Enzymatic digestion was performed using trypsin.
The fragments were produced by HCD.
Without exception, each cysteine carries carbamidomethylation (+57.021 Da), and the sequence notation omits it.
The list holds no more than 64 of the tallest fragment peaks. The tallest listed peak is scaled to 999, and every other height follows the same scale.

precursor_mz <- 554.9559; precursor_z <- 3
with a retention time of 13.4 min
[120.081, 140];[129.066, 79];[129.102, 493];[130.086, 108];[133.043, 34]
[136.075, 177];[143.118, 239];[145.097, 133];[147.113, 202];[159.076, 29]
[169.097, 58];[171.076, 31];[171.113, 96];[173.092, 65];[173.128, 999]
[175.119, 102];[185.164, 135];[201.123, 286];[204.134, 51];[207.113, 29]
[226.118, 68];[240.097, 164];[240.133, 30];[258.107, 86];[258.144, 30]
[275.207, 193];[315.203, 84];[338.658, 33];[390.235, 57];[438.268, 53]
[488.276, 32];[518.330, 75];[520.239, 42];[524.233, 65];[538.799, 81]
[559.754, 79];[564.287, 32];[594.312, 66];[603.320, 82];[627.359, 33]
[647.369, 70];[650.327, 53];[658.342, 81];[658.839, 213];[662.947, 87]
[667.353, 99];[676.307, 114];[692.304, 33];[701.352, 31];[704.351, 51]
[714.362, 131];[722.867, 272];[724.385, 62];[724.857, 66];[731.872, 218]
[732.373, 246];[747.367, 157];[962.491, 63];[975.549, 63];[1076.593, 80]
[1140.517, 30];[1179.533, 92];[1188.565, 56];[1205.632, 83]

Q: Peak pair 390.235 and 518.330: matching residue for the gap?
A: It works out to 128.095, which fits lysine (K) (residue mass 128.095).

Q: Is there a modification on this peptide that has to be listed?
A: No modifications to list.

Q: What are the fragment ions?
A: 129.10 [y1-H2O] | 130.09 [y1-NH3] | 147.11 [y1] | 173.13 [a2] | 201.12 [b2] | 240.10 [int(EQ-H2O)] | 240.13 [int(EK-H2O)] | 258.11 [int(EQ)] | 258.14 [int(EK)] | 275.21 [y2] | 390.24 [y3] | 488.28 [y8^2] | 518.33 [y4] | 538.80 [y9^2] | 594.31 [y10-H2O^2] | 603.32 [y10^2] | 647.37 [y5] | 658.34 [y11-H2O^2] | 658.84 [y11-NH3^2] | 667.35 [y11^2] | 722.87 [y12-H2O^2] | 731.87 [y12^2] | 732.37 [y12^2 M+1] | 975.55 [y8] | 1076.59 [y9] | 1205.63 [y10]

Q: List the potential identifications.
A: SLEQETSQLEKDKK
Est. probability: 0.99

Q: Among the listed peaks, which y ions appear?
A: y1, y2, y3, y4, y5, y8, y9, y10, y11 and y12.